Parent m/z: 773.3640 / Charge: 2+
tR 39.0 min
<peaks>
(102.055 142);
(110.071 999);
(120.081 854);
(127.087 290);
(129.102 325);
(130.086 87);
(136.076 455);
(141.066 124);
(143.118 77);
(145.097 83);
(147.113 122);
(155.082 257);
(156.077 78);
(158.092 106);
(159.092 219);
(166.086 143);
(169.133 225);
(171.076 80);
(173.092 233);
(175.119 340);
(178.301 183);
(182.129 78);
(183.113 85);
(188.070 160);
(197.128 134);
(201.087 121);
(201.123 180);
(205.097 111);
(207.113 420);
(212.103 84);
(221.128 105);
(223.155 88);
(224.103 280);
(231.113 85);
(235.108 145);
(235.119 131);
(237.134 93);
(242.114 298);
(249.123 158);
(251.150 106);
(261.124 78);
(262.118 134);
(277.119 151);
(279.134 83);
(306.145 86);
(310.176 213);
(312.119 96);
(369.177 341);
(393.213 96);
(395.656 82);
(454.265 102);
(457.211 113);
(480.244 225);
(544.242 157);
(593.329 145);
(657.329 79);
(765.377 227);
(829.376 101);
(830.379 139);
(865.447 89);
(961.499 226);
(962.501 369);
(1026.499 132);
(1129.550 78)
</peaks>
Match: ATSFNPVGDISM(+15.99)YK (0.99)
Error: -3.0 ppm; Backbone bonds with an ion: 7 of 13; Observed mass: 1544.713 Da; Order not fixed by the main ion series: A1-T2, S3-V7, G8-D9
Marked peaks:
* 120.081 = immonium F
* 129.102 = y1-18
* 130.086 = y1-17
* 136.076 = immonium Y
* 145.097 = a2
* 147.113 = y1
* 155.082 = b2-18
* 173.092 = b2
* 242.114 = b3-18
* 310.176 = y2
* 369.177 = internal-PVGD
* 393.213 = y3-64
* 457.211 = y3
* 480.244 = y4-64
* 544.242 = y4
* 593.329 = y5-64
* 657.329 = y5
* 765.377 = y7-64
* 829.376 = y7
* 961.499 = y9-64

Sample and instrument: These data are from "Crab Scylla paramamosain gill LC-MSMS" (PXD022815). Organism of origin: Scylla paramamosain. Protein cleavage by trypsin. The mass spectrometer used was Orbitrap Fusion Lumos, with HCD as the fragmentation method.